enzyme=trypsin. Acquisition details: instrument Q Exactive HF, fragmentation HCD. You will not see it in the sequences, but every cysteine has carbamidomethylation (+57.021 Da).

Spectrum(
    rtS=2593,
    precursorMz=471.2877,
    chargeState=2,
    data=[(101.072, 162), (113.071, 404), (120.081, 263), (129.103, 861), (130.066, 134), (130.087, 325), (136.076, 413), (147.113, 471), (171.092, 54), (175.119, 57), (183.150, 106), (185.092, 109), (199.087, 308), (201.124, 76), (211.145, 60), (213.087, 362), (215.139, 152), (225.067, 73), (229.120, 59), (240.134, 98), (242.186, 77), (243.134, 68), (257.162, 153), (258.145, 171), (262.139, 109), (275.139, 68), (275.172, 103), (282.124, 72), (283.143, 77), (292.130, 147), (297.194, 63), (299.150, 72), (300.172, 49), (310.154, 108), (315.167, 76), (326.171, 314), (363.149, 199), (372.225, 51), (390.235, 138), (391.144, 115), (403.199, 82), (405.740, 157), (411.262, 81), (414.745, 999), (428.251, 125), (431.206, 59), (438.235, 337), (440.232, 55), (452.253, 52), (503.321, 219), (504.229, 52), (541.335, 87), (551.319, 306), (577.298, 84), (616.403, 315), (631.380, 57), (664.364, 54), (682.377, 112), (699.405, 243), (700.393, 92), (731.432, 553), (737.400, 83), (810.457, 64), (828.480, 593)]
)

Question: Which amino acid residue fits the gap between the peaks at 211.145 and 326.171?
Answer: Difference 115.026, in line with aspartate (D) (residue mass 115.027).

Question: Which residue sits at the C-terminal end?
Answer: That is lysine (K).

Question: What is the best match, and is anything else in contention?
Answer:
- IPDILKDK (0.99)

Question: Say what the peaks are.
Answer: y1-H2O+ at 129.10 | y1-NH3+ at 130.09 | y1+ at 147.11 | a2+ at 183.15 | b2+ at 211.15 | y2+ at 262.14 | b3+ at 326.17 | y3-H2O+ at 372.23 | y3+ at 390.24 | y7-H2O++ at 405.74 | y7++ at 414.75 | y4+ at 503.32 | y5+ at 616.40 | PDILKD internal at 682.38 | y6+ at 731.43 | y7+ at 828.48

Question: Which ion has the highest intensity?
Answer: Ion y7++ is the peak at m/z 414.745: the last 7 residues (PDILKDK), charge 2+.

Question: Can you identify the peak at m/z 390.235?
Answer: The signal at m/z 390.235 corresponds to y3+, namely the last 3 residues (KDK), charge 1+.

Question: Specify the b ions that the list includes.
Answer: b2 and b3.

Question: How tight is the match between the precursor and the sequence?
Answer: m/z calculated: 471.2869. Resulting error: +1.6 ppm.